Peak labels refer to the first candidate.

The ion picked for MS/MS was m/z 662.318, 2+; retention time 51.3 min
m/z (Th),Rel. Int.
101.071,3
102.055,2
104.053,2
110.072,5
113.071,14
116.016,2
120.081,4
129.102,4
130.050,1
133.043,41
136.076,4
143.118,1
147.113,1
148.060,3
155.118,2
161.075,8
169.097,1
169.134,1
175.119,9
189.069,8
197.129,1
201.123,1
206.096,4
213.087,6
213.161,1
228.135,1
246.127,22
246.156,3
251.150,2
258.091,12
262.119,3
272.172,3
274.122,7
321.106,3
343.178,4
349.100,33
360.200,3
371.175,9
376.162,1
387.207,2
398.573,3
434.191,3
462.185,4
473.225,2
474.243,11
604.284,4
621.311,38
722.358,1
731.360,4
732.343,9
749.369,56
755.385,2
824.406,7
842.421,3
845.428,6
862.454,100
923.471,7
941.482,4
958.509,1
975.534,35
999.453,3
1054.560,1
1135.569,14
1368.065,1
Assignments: 175.119 is y1 +R | 246.156 is y2 +A | 360.200 is y3 +N | 474.243 is y4 +N | 621.311 is y5 +F | 749.369 is y6 +Q | 862.454 is y7 +L | 975.534 is y8 +I | 1135.569 is y9 +C[Carbamidomethyl] | 189.069 is b2 +GM | 349.100 is b3 +C[Carbamidomethyl] | 462.185 is b4 +I | 604.284 is y5-NH3 | 732.343 is y6-NH3 | 845.428 is y7-NH3 | 958.509 is y8-NH3 | 161.075 is a2 | 321.106 is a3 | 434.191 is a4 | 246.127 is int. C[Carbamidomethyl]I-CO | 262.119 is int. FN | 274.122 is int. C[Carbamidomethyl]I | 376.162 is int. FNN | 387.207 is int. C[Carbamidomethyl]IL | 101.071 is imm(Q) | 104.053 is imm(M) | 120.081 is imm(F) | 133.043 is imm(C(cam))
Matches: {"GMC[Carbamidomethyl]ILQFNNAR": "almost certain"}
Chemical formula: C55H90N18O16S2; Calculated mass: 1322.6224 Da; Matched intensity: 78%; Bond coverage: 9 of 10; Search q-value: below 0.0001; Neutral mass: 1322.621 Da
Probable co-eluting peptide: IHAQYAASVLAGQSNPDIE (3+), giving 148.060 is y1 | 251.150 is b2 | 473.225 is y4 | 755.385 is b7 | 842.421 is b8 | 941.482 is b9

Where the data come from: Origin (species): Schistosoma mansoni. The sample: material: esophageal fragment; time: adult, 45 days after mouse infection. Proteolytic enzyme: trypsin.